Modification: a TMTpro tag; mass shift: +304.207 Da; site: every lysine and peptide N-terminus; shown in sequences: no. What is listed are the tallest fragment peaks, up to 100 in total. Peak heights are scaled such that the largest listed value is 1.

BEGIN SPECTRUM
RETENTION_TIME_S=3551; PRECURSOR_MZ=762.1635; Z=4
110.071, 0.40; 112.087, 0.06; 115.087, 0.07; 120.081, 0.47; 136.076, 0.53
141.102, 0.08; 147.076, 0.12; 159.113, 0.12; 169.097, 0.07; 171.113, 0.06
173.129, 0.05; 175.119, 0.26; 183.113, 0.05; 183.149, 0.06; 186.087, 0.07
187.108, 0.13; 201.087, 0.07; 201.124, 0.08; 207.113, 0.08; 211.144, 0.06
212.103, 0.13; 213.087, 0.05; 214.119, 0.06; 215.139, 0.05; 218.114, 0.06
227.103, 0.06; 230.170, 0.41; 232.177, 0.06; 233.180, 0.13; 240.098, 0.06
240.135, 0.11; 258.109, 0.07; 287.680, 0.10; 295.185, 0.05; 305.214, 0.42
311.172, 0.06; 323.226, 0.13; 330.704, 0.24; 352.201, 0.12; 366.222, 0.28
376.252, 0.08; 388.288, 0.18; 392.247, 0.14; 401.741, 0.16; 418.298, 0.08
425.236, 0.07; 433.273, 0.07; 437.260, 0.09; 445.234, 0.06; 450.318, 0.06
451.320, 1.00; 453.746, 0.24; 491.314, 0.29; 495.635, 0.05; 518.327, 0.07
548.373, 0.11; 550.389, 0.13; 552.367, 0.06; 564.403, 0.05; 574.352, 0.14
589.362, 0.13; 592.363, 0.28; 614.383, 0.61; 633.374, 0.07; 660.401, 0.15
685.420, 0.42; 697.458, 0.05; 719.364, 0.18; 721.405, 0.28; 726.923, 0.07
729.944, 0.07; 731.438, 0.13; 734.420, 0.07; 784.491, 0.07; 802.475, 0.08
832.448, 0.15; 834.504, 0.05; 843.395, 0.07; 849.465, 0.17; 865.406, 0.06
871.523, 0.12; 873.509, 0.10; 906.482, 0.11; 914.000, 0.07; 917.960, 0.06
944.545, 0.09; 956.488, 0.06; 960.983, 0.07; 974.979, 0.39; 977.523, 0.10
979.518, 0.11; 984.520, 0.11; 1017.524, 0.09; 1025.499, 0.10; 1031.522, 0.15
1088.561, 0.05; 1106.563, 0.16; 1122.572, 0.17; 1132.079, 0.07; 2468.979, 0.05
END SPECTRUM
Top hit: SVTEQGAELSNEERNLLSVAYK - 99%
Modified residues: only the fixed ones; Formula: C119[13C]14H219N31[15N]4O45; Matched intensity: 42%; Bond coverage: 17 of 21; From protein: 14-3-3 protein zeta/delta (YWHAZ, P63104); Species: Homo sapiens; Residues the ladder does not order: S10-R14
Fragment matches:
immonium R-NH3: 112.09
immonium Y: 136.08
int. GAE-H2O: 240.10
int. GAE: 258.11
tag ion: 305.21
b1: 392.25
y1: 451.32
b2: 491.31
b3-H2O: 574.35
b3: 592.36
y2: 614.38
y3: 685.42
b4: 721.41
y4: 784.49
b5: 849.47
y5: 871.52
b6: 906.48
y13(2+): 914.00
b14(2+): 917.96
b15(2+): 974.98
b7: 977.52
b16(2+): 1031.52
b8-H2O: 1088.56
b8: 1106.56
b18-H2O(2+): 1122.57

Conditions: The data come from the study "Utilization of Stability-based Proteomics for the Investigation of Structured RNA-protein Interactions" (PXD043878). Sampled organism(s): Homo sapiens. Experimental condition: strain: LNCaP; material: nuclear lysate. Digest: trypsin. Recorded with HCD fragmentation (instrument: Orbitrap Exploris 480).